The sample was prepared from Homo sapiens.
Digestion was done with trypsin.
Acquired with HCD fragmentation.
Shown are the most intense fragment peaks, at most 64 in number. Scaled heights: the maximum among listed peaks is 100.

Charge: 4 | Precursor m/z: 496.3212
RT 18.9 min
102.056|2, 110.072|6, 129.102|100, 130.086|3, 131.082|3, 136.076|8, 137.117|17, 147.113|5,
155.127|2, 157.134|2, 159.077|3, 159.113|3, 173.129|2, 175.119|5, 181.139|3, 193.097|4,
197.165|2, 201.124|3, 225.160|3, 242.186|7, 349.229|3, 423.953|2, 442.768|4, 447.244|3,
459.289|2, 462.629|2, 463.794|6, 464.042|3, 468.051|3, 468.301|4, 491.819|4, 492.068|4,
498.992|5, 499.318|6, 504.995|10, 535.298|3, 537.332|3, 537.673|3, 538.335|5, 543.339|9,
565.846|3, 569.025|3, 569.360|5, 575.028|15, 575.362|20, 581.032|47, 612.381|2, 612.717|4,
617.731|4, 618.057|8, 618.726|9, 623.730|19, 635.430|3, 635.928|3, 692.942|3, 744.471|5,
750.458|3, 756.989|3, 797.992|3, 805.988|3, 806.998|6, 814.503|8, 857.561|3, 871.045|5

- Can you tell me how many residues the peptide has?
  16 residues long.

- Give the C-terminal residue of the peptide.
  Lysine, written K.

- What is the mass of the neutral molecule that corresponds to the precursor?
  From (m/z − 1.00728) × 4 we get 1981.256 Da.

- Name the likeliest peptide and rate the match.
  LKLDKDRKKILERKAK (very high, 99%)

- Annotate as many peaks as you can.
  - imm(E), 102.056
- y1-H2O, 129.102
- y1-NH3, 130.086
- y1, 147.113
- y2-NH3, 201.124
- b2-NH3, 225.160
- b2, 242.186
- y10(3+), 423.953
- y15(4+), 468.051
- y15(4+)+i, 468.301
- p-H2O(4+), 491.819
- p-NH3(4+), 492.068
- b8(2+), 499.318
- y12(3+), 504.995
- y13(3+), 543.339
- y14(3+), 581.032
- b15(3+), 612.717
- y15(3+), 623.730
- y10(2+), 635.430
- y10(2+)+i, 635.928
- y11(2+), 692.942
- y6, 744.471
- y12(2+), 756.989
- y13-NH3(2+), 805.988
- y13(2+), 814.503
- y7, 857.561
- y14(2+), 871.045